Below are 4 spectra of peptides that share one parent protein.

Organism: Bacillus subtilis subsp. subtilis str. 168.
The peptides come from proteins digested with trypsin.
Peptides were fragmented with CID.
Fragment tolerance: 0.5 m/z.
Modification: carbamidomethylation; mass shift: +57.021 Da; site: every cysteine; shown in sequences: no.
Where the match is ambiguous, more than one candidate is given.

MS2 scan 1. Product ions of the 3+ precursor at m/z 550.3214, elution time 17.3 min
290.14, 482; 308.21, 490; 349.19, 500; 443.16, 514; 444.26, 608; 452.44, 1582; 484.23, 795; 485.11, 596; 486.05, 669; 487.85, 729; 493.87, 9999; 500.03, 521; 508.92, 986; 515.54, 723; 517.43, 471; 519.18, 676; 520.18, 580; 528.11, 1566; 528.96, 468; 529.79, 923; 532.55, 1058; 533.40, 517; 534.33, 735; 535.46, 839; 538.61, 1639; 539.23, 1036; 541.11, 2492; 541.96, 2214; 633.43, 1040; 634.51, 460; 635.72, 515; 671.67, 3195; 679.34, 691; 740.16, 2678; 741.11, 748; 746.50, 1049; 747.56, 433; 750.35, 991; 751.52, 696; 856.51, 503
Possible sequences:
#1 GIHARPATVLVQTASK, 99%
Peak assignments:
* 290.14 = b3-18
* 308.21 = b3
* 452.44 = b9^2
* 493.87 = y14^3
* 508.92 = b10^2
* 534.33 = y5
* 535.46 = b5
* 633.43 = y6
* 634.51 = y6 13C
* 671.67 = y13^2
* 740.16 = y14^2
* 746.50 = y7
* 747.56 = y7 13C

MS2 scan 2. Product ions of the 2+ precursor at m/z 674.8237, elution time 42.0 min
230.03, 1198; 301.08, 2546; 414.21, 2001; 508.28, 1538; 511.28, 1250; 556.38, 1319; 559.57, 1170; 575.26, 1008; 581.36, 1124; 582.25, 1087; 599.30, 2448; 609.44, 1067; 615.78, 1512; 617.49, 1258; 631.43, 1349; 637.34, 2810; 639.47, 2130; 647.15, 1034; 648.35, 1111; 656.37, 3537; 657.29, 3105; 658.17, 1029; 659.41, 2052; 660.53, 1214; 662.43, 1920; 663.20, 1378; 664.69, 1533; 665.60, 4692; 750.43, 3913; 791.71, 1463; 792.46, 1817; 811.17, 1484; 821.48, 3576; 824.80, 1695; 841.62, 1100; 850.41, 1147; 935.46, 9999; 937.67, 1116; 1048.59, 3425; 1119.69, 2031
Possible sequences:
#1 NDALNALEETMK, 99%
Peak assignments:
* 230.03 = b2
* 301.08 = b3
* 414.21 = b4
* 508.28 = y4
* 511.28 = b5-17
* 581.36 = b6-18
* 599.30 = b6
* 637.34 = y5
* 665.60 = precursor-18^2
* 750.43 = y6
* 821.48 = y7
* 935.46 = y8
* 1048.59 = y9
* 1119.69 = y10

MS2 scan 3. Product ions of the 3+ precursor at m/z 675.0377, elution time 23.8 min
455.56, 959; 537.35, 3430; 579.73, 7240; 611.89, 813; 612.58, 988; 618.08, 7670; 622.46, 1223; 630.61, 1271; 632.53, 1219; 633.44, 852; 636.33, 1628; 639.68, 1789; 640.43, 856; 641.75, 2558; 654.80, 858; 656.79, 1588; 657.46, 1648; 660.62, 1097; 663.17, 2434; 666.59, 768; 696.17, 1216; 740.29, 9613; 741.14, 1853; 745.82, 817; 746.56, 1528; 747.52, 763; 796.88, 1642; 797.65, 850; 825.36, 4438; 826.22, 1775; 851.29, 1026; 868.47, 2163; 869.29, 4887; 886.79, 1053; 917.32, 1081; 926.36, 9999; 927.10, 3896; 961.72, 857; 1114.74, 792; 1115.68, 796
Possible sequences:
#1 TADSGIHARPATVLVQTASK, 99%
Peak assignments:
* 455.56 = b9^2
* 579.73 = y17^3
* 618.08 = y18^3
* 636.33 = y12^2
* 639.68 = b13^2
* 641.75 = y19^3
* 696.17 = b14^2
* 740.29 = y14^2
* 745.82 = b15^2
* 746.56 = y7
* 747.52 = y7 13C
* 796.88 = y15^2
* 825.36 = y16^2
* 868.47 = y17^2
* 926.36 = y18^2
* 961.72 = y19^2
* 1114.74 = y11

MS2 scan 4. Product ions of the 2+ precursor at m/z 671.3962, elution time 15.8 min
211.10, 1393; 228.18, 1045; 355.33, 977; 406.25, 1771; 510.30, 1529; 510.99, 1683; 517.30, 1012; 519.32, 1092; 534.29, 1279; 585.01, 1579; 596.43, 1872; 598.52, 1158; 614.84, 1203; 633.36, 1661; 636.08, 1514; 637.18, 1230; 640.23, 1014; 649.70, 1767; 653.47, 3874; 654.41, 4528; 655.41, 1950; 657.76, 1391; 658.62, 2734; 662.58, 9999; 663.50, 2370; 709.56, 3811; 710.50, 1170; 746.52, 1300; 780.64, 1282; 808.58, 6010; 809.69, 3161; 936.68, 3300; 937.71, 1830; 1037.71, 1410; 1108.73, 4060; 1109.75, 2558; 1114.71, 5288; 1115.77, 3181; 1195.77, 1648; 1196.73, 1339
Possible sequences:
#1 ARPATVLVQTASK, 99%
Peak assignments:
* 211.10 = b2-17
* 228.18 = b2
* 355.33 = b7^2
* 406.25 = y4
* 517.30 = y5-17
* 534.29 = y5
* 596.43 = b6
* 598.52 = b12^2
* 633.36 = y6
* 636.08 = y12^2
* 662.58 = precursor-18^2
* 709.56 = b7
* 710.50 = b7 13C
* 746.52 = y7
* 808.58 = b8
* 809.69 = b8 13C
* 936.68 = b9
* 937.71 = b9 13C
* 1037.71 = b10
* 1108.73 = b11
* 1109.75 = b11 13C
* 1114.71 = y11
* 1115.77 = y11 13C
* 1195.77 = b12
* 1196.73 = b12 13C

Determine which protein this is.
Phosphocarrier protein HPr (ptsH, P08877).

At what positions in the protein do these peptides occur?
TADSGIHARPATVLVQTASK (9-28), GIHARPATVLVQTASK (13-28), ARPATVLVQTASK (16-28), NDALNALEETMK (71-82).

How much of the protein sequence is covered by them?
32 of 88 residues covered (36%).